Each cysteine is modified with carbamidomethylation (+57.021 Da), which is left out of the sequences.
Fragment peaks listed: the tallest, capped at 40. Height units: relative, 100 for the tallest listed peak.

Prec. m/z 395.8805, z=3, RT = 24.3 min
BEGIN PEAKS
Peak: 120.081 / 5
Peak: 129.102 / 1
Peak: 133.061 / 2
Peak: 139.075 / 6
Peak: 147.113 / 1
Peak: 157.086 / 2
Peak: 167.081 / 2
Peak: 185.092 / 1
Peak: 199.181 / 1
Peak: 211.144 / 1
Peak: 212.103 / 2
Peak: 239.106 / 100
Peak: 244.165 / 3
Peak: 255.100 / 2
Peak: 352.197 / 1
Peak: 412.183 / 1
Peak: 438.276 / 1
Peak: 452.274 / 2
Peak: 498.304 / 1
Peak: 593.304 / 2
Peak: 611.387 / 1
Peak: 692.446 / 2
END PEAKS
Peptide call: M(ox)AQEVLTHLK - 90%
Mass error: -2.3 ppm | Backbone bonds with an ion: 3 of 9 | Source protein: Exportin-1 (XPO1, O14980) | Position in protein: 45-54 | Observed mass: 1184.620 Da | Order taken from the database: M1-V5, T7-L9
Peak assignments:
147.113 y(1)+ +K
498.304 y(4)+ +THL
611.387 y(5)+ +L
129.102 y(1)-H2O+
692.446 y(6)-H2O+
412.183 b(4)-CH4SO+

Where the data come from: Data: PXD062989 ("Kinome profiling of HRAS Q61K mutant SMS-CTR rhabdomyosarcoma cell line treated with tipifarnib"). The sample was prepared from Homo sapiens. Experimental condition: strain: SMS-CTR; material: rhabdomyosarcoma cell line; genotype: HRAS Q61K mutant; extract: multiplexed kinase inhibitor bead enrichment. Digestion of the proteins employed trypsin. Instrument: Q Exactive HF; fragmentation: HCD.